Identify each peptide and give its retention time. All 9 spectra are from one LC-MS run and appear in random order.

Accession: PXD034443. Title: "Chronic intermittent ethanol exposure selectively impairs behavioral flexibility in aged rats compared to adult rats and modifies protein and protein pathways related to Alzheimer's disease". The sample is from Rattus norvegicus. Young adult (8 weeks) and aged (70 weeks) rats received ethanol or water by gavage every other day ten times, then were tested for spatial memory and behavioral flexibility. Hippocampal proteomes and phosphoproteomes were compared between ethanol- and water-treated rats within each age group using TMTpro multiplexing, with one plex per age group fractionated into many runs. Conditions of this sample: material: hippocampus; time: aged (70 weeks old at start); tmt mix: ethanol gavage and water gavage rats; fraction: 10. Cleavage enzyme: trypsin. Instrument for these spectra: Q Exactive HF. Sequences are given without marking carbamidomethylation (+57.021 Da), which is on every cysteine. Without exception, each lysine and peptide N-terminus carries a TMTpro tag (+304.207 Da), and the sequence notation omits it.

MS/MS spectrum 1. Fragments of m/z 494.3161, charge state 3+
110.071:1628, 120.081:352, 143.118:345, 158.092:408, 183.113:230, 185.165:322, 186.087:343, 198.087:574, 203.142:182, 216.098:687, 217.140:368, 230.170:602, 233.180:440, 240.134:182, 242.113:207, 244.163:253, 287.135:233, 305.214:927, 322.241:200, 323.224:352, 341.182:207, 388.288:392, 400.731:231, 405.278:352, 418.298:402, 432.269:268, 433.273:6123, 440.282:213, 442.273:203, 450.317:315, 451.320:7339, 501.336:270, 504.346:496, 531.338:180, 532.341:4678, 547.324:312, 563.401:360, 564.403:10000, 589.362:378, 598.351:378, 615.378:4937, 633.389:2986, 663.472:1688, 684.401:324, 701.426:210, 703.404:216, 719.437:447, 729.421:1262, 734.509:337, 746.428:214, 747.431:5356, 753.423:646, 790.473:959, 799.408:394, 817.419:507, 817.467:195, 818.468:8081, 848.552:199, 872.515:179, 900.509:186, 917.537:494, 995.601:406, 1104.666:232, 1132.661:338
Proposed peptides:
* QVTNAVLK, confident, 99%
Interpreted peaks: y1 (451.320), y2 (564.403), y3 (663.472), y4 (734.509), y5 (848.552), b1 (433.273), b2 (532.341), b3 (633.389), b4 (747.431), b5 (818.468), b6 (917.537), b3-H2O (615.378), b4-H2O (729.421), b6-NH3 (900.509), a1 (405.278), a2 (504.346), a4 (719.437), a5 (790.473), internal NA-CO (158.092), internal NA (186.087), internal TN-H2O (198.087), internal TN (216.098), internal TNA (287.135), tag ion (305.214)
Elution time: 51.4 minutes

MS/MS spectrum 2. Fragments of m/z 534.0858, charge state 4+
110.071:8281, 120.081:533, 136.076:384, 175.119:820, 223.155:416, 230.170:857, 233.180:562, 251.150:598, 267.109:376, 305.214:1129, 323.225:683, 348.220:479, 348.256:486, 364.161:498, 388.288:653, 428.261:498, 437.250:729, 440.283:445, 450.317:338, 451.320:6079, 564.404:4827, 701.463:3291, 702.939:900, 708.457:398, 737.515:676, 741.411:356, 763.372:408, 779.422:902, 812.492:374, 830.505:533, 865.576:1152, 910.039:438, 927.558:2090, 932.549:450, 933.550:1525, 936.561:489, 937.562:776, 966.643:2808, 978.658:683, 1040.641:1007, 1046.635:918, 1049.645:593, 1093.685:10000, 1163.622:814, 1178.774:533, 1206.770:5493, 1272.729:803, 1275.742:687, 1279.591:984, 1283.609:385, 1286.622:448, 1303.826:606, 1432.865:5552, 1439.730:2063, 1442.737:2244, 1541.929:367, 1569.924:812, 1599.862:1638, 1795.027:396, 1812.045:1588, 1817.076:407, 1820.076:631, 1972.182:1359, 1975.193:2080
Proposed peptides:
* KQLDLPEHLK, confident, 99%
Interpreted peaks: y1 (451.320), y2 (564.404), y3 (701.463), y4 (830.505), y5 (927.558), y6 (1040.641), b1 (737.515), b2 (865.576), b3 (978.658), b4 (1093.685), b5 (1206.770), b6 (1303.826), b7 (1432.865), b8 (1569.924), y4-H2O (812.492), a5 (1178.774), a8 (1541.929), internal HL-CO (223.155), internal HL (251.150), internal EH (267.109), internal PEH (364.161), H immonium (110.071), tag ion (305.214)
Elution time: 52.2 minutes

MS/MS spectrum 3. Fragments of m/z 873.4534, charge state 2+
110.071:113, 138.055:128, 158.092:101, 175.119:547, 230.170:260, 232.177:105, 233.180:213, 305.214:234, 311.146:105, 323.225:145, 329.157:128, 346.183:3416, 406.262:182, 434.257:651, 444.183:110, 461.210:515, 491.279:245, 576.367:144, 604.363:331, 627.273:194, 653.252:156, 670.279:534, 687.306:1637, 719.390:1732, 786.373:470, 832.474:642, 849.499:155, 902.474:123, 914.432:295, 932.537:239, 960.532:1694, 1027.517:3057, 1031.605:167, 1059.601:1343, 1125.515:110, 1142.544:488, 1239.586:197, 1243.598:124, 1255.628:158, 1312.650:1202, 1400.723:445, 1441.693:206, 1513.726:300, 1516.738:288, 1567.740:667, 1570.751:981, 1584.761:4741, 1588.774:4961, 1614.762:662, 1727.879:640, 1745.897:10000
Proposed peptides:
* EGLDLQVPEDGNR, confident, 99%
Interpreted peaks: y1 (175.119), y3 (346.183), y4 (461.210), y6 (687.306), y7 (786.373), y8 (914.432), y9 (1027.517), y10 (1142.544), y11 (1255.628), y12 (1312.650), b1 (434.257), b2 (491.279), b3 (604.363), b4 (719.390), b5 (832.474), b6 (960.532), b7 (1059.601), b10 (1400.723), y1-NH3 (158.092), y3-NH3 (329.157), y4-NH3 (444.183), y6-NH3 (670.279), y10-NH3 (1125.515), a1 (406.262), a3 (576.367), a6 (932.537), a7 (1031.605), p (1745.897), tag ion (305.214)
Elution time: 60.0 minutes

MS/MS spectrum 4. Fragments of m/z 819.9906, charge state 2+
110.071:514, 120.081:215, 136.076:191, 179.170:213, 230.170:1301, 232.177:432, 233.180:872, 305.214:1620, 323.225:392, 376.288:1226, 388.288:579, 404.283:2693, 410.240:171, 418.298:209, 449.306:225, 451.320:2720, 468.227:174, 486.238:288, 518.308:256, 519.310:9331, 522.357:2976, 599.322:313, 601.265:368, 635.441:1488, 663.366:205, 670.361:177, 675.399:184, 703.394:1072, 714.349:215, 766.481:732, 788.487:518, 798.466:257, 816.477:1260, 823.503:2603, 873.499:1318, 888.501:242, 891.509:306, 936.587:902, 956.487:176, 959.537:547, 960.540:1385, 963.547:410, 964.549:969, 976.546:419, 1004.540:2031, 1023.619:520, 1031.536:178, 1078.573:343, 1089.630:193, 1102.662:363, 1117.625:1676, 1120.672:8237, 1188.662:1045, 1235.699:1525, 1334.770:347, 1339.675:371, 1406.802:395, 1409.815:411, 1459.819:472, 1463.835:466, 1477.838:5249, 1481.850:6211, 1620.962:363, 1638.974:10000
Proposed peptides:
* VDPSLGMIAK, confident, 99%
Interpreted peaks: y1 (451.320), y2 (522.357), y3 (635.441), y4 (766.481), y5 (823.503), y6 (936.587), y7 (1023.619), y8 (1120.672), y9 (1235.699), b1 (404.283), b2 (519.310), b4 (703.394), b5 (816.477), b6 (873.499), b7 (1004.540), b8 (1117.625), b9 (1188.662), y8-H2O (1102.662), b5-H2O (798.466), a1 (376.288), a4 (675.399), a5 (788.487), a7 (976.546), a8 (1089.630), p (1638.974), internal PSLGM (486.238), internal PSLGMI (599.322), tag ion (305.214)
Elution time: 74.6 minutes

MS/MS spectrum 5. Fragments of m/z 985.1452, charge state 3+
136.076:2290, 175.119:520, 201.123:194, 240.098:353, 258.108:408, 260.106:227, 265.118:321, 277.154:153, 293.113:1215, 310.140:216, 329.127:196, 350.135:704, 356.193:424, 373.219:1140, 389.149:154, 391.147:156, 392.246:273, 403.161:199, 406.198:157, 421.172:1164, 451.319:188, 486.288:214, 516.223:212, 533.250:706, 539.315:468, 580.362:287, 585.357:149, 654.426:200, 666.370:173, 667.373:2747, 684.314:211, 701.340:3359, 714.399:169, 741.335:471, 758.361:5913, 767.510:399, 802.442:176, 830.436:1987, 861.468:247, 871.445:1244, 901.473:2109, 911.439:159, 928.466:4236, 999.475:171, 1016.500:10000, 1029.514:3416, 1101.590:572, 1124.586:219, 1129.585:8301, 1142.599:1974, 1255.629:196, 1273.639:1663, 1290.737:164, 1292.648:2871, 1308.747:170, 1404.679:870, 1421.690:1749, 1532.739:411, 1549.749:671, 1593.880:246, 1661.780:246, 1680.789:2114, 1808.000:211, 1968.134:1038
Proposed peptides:
* SFQYADIYEQMMLTGLGPACPTR, confident, 99%
Interpreted peaks: y1 (175.119), y3 (373.219), y4 (533.250), y6 (701.340), y7 (758.361), y8 (871.445), y9 (928.466), y10 (1029.514), y11 (1142.599), y12 (1273.639), y13 (1404.679), y14 (1532.739), y15 (1661.780), b1 (392.246), b2 (539.315), b3 (667.373), b4 (830.436), b5 (901.473), b6 (1016.500), b7 (1129.585), b8 (1292.648), b9 (1421.690), b10 (1549.749), b11 (1680.789), y3-NH3 (356.193), y4-NH3 (516.223), y6-NH3 (684.314), y7-NH3 (741.335), y9-NH3 (911.439), y11-H2O (1124.586), y12-H2O (1255.629), b6-NH3 (999.475), a4 (802.442), a7 (1101.590), internal EQ-H2O (240.098), internal EQ (258.108), internal QM (260.106), internal YE-CO (265.118), internal IY (277.154), internal YE (293.113), internal PAC (329.127), internal YAD (350.135), internal EQM (389.149), internal QMM (391.147), internal YEQ-H2O (403.161), internal IYE (406.198), internal YEQ (421.172), Y immonium (136.076)
Elution time: 99.0 minutes

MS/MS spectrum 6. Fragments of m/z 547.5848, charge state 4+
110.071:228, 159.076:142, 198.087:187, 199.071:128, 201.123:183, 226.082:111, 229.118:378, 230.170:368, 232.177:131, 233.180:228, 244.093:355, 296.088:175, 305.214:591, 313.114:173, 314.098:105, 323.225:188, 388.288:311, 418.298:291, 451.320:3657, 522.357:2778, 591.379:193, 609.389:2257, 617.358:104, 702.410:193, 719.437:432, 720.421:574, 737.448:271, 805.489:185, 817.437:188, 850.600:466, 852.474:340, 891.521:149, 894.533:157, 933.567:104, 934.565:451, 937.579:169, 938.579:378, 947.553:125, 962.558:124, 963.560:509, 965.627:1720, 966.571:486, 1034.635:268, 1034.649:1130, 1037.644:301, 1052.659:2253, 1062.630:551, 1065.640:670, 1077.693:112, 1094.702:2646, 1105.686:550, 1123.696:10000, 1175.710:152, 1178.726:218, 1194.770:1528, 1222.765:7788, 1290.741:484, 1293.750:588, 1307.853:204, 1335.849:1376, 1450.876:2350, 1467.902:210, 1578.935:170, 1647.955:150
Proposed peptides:
* LKDSAVLDQSAK, confident, 99%
Interpreted peaks: y1 (451.320), y2 (522.357), y3 (609.389), y4 (737.448), y5 (852.474), b1 (418.298), b2 (850.600), b3 (965.627), b4 (1052.659), b5 (1123.696), b6 (1222.765), b7 (1335.849), b8 (1450.876), b9 (1578.935), y3-H2O (591.379), y4-H2O (719.437), y4-NH3 (720.421), y6-H2O (947.553), b4-H2O (1034.649), b5-H2O (1105.686), b10-H2O (1647.955), a6 (1194.770), a7 (1307.853), internal SA (159.076), internal LD-CO (201.123), internal LD (229.118), internal DQ (244.093), tag ion (305.214)
Elution time: 53.1 minutes

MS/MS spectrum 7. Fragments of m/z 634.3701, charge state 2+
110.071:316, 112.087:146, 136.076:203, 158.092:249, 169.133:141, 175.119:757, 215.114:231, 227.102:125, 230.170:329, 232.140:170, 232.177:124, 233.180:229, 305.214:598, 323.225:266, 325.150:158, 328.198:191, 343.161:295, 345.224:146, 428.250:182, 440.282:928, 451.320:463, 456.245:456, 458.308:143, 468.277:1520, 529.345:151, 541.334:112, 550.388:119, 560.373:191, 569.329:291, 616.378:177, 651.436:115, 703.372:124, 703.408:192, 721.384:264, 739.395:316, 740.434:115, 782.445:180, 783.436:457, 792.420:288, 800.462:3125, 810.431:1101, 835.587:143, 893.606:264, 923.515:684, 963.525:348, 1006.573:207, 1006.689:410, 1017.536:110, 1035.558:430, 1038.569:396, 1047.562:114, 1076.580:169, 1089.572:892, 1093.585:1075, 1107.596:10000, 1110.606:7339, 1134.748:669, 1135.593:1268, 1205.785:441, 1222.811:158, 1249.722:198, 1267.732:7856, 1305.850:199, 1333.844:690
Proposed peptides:
* YPSSALLGR, confident, 99%
Interpreted peaks: y1 (175.119), y2 (232.140), y3 (345.224), y4 (458.308), y5 (529.345), y6 (616.378), y7 (703.408), y8 (800.462), b1 (468.277), b4 (739.395), b5 (810.431), b6 (923.515), y1-NH3 (158.092), y2-NH3 (215.114), y3-NH3 (328.198), y8-H2O (782.445), y8-NH3 (783.436), b4-H2O (721.384), b5-H2O (792.420), a1 (440.282), p (1267.732), internal PSSA (343.161), internal PSSAL (456.245), internal PSSALL (569.329), R-NH3 immonium (112.087), Y immonium (136.076), tag ion (305.214)
Elution time: 55.2 minutes

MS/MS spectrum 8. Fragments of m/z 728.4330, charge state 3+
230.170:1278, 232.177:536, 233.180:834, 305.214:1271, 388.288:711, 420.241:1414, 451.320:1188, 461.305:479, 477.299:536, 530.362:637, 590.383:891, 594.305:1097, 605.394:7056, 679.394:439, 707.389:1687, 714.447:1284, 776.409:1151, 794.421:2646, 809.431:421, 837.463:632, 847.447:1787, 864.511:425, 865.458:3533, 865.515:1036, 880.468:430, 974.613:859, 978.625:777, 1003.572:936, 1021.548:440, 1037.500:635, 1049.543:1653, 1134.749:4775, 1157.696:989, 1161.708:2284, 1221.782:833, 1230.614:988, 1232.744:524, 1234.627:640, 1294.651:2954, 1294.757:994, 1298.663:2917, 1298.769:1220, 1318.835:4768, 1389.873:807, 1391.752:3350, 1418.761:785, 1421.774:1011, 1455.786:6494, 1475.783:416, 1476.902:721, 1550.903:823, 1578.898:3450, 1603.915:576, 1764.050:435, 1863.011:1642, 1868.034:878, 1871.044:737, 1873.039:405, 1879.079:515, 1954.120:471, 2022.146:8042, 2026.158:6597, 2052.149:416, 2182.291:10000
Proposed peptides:
* DSSLSAPSPKPGK, confident, 99%
Interpreted peaks: y1 (451.320), y3 (605.394), y5 (1134.749), y6 (1221.782), y7 (1318.835), y8 (1389.873), y9 (1476.902), y12 (1764.050), b1 (420.241), b3 (594.305), b4 (707.389), b5 (794.421), b6 (865.458), b8 (1049.543), b10 (1578.898), b5-H2O (776.409), b6-H2O (847.447), a4 (679.394), a6 (837.463), a8 (1021.548), a10 (1550.903), internal PSPK (714.447), tag ion (305.214)
Elution time: 42.7 minutes

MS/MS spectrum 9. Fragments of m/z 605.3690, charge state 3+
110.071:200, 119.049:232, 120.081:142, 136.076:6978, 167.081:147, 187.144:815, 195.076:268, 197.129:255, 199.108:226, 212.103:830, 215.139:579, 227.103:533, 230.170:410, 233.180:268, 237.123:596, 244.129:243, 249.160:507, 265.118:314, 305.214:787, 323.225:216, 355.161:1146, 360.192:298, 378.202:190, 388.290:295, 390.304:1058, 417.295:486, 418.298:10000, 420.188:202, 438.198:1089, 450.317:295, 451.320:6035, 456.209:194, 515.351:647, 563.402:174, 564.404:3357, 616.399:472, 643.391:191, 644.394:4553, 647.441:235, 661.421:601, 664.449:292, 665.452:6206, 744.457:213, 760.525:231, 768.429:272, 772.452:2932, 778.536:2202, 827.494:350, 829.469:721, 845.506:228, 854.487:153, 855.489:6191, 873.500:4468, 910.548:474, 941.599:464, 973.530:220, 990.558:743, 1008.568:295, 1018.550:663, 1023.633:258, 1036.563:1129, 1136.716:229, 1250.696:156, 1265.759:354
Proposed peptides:
* IPEQTYITLK, confident, 99%
Interpreted peaks: y1 (451.320), y2 (564.404), y3 (665.452), y4 (778.536), y5 (941.599), b1 (418.298), b2 (515.351), b3 (644.394), b4 (772.452), b5 (873.500), b6 (1036.563), b8 (1250.696), y3-H2O (647.441), y4-H2O (760.525), b5-H2O (855.489), b6-H2O (1018.550), a1 (390.304), a3 (616.399), a4 (744.457), a5 (845.506), a6 (1008.568), internal IT-CO (187.144), internal IT-H2O (197.129), internal PE-CO (199.108), internal IT (215.139), internal PE (227.103), internal TY-CO (237.123), internal TY (265.118), internal PEQ (355.161), internal TYI-H2O (360.192), internal TYI (378.202), internal PEQT (456.209), Y immonium (136.076), tag ion (305.214)
Elution time: 76.4 minutes